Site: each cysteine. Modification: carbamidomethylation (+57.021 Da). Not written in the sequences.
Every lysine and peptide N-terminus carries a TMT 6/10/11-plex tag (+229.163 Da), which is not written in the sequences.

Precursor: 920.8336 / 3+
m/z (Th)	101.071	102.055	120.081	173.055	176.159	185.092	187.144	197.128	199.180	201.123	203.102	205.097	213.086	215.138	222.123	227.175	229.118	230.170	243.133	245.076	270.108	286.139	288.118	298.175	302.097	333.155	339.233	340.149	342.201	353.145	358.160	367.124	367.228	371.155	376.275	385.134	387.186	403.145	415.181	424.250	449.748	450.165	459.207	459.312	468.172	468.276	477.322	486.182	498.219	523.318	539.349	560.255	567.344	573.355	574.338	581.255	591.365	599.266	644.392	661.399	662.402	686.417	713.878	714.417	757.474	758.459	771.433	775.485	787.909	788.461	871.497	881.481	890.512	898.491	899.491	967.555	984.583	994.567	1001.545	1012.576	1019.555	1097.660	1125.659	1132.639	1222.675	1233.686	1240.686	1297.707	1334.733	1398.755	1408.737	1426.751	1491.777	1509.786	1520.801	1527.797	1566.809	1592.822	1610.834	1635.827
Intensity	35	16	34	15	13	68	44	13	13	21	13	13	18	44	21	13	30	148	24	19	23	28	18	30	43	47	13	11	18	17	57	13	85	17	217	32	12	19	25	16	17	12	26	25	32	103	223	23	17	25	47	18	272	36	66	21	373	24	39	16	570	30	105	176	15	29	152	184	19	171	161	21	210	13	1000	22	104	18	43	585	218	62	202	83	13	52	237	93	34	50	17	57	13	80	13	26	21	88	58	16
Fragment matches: 376.28 y1 | 477.32 y2 | 591.37 y3 | 662.40 y4 | 775.49 y5 | 890.51 y6 | 1019.56 y7 | 1132.64 y8 | 1233.69 y9 | 1334.73 y10 | 1520.80 y12 | 1635.83 y13 | 367.23 b1 | 468.28 b2 | 567.34 b3 | 714.42 b4 | 771.43 b5 | 899.49 b6 | 1012.58 b7 | 1125.66 b8 | 1240.69 b9 | 1297.71 b10 | 1426.75 b11 | 713.88 b11++ | 1527.80 b12 | 459.31 y2-H2O | 573.36 y3-H2O | 574.34 y3-NH3 | 644.39 y4-H2O | 757.47 y5-H2O | 758.46 y5-NH3 | 1001.55 y7-H2O | 881.48 b6-H2O | 994.57 b7-H2O | 1222.68 b9-H2O | 1408.74 b11-H2O | 1509.79 b12-H2O | 1610.83 b13-H2O | 339.23 a1 | 539.35 a3 | 686.42 a4 | 871.50 a6 | 984.58 a7 | 1097.66 a8 | 1398.76 a11 | 173.06 internal DG | 185.09 internal TT-H2O | 187.14 internal TL-CO | 197.13 internal TL-H2O | 199.18 internal II-CO | 201.12 internal TV | 203.10 internal TT | 205.10 internal FG | 215.14 internal TL | 227.18 internal II | 229.12 internal ID | 243.13 internal LE | 245.08 internal ED | 270.11 internal GET-H2O | 286.14 internal IDG | 288.12 internal GET | 302.10 internal DGE | 333.16 internal FGQ | 340.15 internal LED-H2O | 342.20 internal IID | 358.16 internal LED | 403.15 internal DGET | 415.18 internal IDGE | 459.21 internal TLED | 101.07 imm(Q) | 102.06 imm(E) | 120.08 imm(F) | 230.17 cleaved tag
Top hit: HTVFGQIIDGETTLEDIANTK
Match probability: 99%
PTMs: only the fixed ones; Formula: C116[13C]8H200N28[15N]2O40; Calculated monoisotopic mass: 2759.4747 Da; Precursor mass error: +1.5 ppm; Bond coverage: 20 of 20; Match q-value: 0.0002; Neutral mass: 2759.479 Da; Order not fixed by the main ion series: none

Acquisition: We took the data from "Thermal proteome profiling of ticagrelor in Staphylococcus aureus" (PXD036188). Biological source: Staphylococcus aureus. Experimental condition: tmt mix: ticagrelor doses and temperatures (2D thermal proteome profiling). The proteins were cleaved with trypsin. Measurements were performed with Q Exactive as the instrument.